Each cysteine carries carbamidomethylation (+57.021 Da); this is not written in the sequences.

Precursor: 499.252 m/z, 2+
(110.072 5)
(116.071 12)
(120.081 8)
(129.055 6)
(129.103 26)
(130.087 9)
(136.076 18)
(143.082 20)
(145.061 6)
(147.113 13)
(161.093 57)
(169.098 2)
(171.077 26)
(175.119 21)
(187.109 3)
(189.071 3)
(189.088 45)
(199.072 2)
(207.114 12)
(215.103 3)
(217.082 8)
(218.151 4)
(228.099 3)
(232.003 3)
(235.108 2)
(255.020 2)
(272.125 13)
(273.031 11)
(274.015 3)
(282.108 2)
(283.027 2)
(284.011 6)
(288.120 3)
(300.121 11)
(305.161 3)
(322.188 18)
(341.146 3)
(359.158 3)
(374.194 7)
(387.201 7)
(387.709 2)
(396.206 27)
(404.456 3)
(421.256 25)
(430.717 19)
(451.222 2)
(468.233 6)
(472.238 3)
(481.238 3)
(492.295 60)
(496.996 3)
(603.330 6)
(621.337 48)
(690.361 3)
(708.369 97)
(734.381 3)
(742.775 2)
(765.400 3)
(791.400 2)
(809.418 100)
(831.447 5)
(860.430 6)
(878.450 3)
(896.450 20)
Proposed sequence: TSTSQ[Deamidated]AVFR
Confidence: high
PTMs: deamidation on Q5; Theoretical neutral mass: 996.4876 Da; Intensity explained: 68%; Source protein: Aspartate--tRNA ligase, cytoplasmic (DARS1, P14868); Precursor neutral mass: 996.489 Da
Labelled peaks: 809.418 (y7), 708.369 (y6), 492.295 (y4), 161.093 (a2), 621.337 (y5), 189.088 (b2), 396.206 (y7-H2O^2), 171.077 (b2-H2O), 421.256 (y3), 175.119 (y1), 896.450 (y8), 322.188 (y2), 272.125 (b3-H2O), 120.081 (F immonium), 217.082 (int(SQ[Deamidated])), 359.158 (b4-H2O), 305.161 (y2-NH3), 288.120 (int(SQ[Deamidated]A)), 690.361 (y6-H2O), 791.400 (y7-H2O), 199.072 (int(SQ[Deamidated]-H2O))

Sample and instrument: Sample origin: Homo sapiens. Enzyme: trypsin. Note that fragmentation was by HCD.